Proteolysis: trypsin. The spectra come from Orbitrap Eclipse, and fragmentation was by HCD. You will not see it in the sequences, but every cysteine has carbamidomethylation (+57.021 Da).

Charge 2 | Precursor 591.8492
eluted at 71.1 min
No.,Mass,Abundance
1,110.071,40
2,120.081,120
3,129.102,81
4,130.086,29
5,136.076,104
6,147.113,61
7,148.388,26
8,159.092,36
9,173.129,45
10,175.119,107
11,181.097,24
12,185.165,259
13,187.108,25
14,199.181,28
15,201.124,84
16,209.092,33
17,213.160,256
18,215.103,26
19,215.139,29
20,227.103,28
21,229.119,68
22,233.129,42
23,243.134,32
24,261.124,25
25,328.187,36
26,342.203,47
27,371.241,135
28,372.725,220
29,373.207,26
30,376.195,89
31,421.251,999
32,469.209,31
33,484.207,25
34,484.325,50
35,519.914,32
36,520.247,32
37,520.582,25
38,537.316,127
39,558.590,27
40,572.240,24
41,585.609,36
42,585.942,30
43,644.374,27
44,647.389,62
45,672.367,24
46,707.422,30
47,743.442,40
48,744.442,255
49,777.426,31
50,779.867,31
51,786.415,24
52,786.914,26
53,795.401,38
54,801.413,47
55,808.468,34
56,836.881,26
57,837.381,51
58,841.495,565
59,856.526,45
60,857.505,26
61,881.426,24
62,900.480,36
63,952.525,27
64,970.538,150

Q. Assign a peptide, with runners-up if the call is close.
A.
* VLEPPYLPVR - confident

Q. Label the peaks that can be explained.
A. 421.25 (y7++) | 841.50 (y7+) | 185.17 (a2+) | 213.16 (b2+) | 744.44 (y6+) | 372.73 (y6++) | 970.54 (y8+) | 371.24 (y3+) | 175.12 (y1+) | 136.08 (imm Y) | 647.39 (y5+) | 484.33 (y4+) | 342.20 (b3+) | 233.13 (internal-PY-CO) | 209.09 (internal-EP-H2O) | 243.13 (internal-LE) | 215.14 (internal-LE-CO) | 227.10 (internal-EP) | 952.53 (y8-H2O+) | 261.12 (internal-PY)
Another precursor seems to contribute: KSQASGIEVIQLFPEK, 3+, precursor 592.00. Ions: 147.11 (y1+) | 373.21 (y3+) | 672.37 (b7+) | 801.41 (b8+) | 900.48 (b9+)